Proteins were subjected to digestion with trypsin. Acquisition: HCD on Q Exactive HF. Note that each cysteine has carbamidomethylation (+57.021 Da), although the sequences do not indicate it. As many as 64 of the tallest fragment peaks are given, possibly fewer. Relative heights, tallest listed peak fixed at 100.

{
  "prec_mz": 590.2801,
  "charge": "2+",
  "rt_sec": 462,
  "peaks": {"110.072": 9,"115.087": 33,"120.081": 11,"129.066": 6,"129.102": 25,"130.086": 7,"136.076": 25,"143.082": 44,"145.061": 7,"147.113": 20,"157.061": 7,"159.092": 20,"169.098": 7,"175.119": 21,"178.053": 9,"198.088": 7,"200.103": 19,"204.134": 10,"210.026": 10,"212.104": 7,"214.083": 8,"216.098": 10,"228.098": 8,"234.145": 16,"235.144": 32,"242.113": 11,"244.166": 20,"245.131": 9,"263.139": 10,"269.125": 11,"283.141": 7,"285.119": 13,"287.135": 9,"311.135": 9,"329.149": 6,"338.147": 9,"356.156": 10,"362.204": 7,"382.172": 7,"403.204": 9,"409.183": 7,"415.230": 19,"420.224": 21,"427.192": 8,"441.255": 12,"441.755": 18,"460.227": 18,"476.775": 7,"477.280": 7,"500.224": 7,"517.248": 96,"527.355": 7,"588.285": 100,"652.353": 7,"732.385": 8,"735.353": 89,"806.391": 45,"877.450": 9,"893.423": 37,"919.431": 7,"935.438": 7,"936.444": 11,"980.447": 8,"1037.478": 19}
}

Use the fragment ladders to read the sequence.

The precursor is at m/z 590.2801, its charge is 2+, and its neutral mass is 1178.546 Da.

Here is the y series, read from the C-terminus and starting from water plus a proton (19.018):
y1 175.119: +156.101 = R
y ion 403.204: +228.085 = a gap (could be M + P, or N + N, in either order)
y ion 460.227: +57.023 = G
y ion 517.248: +57.021 = G
y ion 588.285: +71.037 = A
y ion 735.353: +147.068 = F
y ion 806.391: +71.038 = A
y ion 893.423: +87.032 = S
y ion 980.447: +87.024 = S
y ion 1037.478: +57.031 = G
Remaining mass between the last y ion and MH+: 142.07 = maybe A + A

b series, reading in from the N-terminus, initial value a proton (1.007):
b2 143.082: +142.075 = maybe A + A
b3 200.103: +57.021 = G
b4 287.135: +87.032 = S

So far the sequence reads (142.075 Da)GSSAFAGG(228.085 Da)R, with masses in place of the unread parts.

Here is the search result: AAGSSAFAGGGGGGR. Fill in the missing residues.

Gap 142.075 -> AA (142.074)
Gap 228.085 -> GGGG (228.086)
Its calculated mass is 1178.543 Da, and the precursor gives 1178.546.

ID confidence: 99%
Labelled peaks: 175.119 [y1 +R], 403.204 [y5], 460.227 [y6 +G], 517.248 [y7 +G], 588.285 [y8 +A], 735.353 [y9 +F], 806.391 [y10 +A], 893.423 [y11 +S], 980.447 [y12 +S], 1037.478 [y13 +G], 143.082 [b2 +AA], 200.103 [b3 +G], 287.135 [b4 +S], 500.224 [y7-17], 269.125 [b4-18], 356.156 [b5-18], 427.192 [b6-18], 115.087 [a2], 129.066 [int AG], 145.061 [int GS], 198.088 [int AGS-18], 216.098 [int AGS], 120.081 [imm F]